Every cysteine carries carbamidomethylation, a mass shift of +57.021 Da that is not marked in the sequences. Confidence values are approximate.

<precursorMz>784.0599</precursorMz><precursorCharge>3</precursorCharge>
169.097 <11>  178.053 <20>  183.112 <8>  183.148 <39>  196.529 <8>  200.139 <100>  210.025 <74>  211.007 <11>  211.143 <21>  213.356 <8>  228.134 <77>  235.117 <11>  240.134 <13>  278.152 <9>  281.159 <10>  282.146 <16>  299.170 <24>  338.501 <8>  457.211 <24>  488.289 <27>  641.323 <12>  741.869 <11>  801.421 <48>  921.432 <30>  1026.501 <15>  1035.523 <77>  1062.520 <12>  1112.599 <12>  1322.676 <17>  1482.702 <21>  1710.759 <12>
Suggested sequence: NIAPIMDICSTVPHPSEPLMK
How sure: fairly high
Mods: only the fixed ones
Mass error: +2.0 ppm
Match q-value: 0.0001
Residues whose order the peaks leave open: N1-I2, P4-I5, M6-I8, S10-V12, P13-H14, P15-E17, P18-L19, M20-K21
Peak identities: {"278.152": "y2", "488.289": "y4", "801.421": "y7", "1035.523": "y9", "1322.676": "y12", "1482.702": "y13", "921.432": "y16^2", "1026.501": "y18^2", "228.134": "b2", "299.170": "b3", "281.159": "b3-18", "282.146": "b3-17", "200.139": "a2", "169.097": "int(AP)", "183.148": "int(PI-28)", "211.143": "int(PI)", "235.117": "int(PH)", "457.211": "int(PIMD)"}

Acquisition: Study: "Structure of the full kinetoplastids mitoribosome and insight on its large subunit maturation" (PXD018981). The study's record names Leishmania tarentolae and Trypanosoma cruzi cruzi. The sample was digested using trypsin. The mass spectrometer was Q Exactive.